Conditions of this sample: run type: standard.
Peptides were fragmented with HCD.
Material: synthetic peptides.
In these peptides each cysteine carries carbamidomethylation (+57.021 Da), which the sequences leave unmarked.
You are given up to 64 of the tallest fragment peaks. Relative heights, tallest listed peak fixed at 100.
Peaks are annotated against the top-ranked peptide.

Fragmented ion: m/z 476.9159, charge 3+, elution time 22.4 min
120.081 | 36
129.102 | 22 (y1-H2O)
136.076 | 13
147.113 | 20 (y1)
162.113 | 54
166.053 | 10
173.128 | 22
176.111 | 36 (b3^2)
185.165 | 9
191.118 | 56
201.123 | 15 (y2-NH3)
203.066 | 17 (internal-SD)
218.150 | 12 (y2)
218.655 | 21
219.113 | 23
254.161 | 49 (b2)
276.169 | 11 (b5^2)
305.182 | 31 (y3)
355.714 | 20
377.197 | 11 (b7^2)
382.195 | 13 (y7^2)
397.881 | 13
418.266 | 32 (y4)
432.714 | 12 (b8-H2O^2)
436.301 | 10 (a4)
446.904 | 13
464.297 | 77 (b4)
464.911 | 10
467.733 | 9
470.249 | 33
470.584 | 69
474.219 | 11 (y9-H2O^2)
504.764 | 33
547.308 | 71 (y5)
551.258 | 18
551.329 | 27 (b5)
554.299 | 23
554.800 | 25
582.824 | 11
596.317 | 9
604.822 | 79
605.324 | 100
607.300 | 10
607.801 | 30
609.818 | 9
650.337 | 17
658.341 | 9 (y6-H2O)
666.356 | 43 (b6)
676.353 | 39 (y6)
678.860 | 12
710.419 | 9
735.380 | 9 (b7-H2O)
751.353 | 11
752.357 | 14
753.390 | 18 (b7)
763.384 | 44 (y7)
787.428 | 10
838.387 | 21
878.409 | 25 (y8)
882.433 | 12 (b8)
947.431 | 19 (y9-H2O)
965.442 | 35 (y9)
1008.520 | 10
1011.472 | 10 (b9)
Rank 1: RPPISDSEELSAK - almost certain
PTMs: none | Precursor error: +0.2 ppm | Bonds covered: 11 of 12 | Measured neutral mass: 1427.726 Da | Stretches of unproven order: R1-P2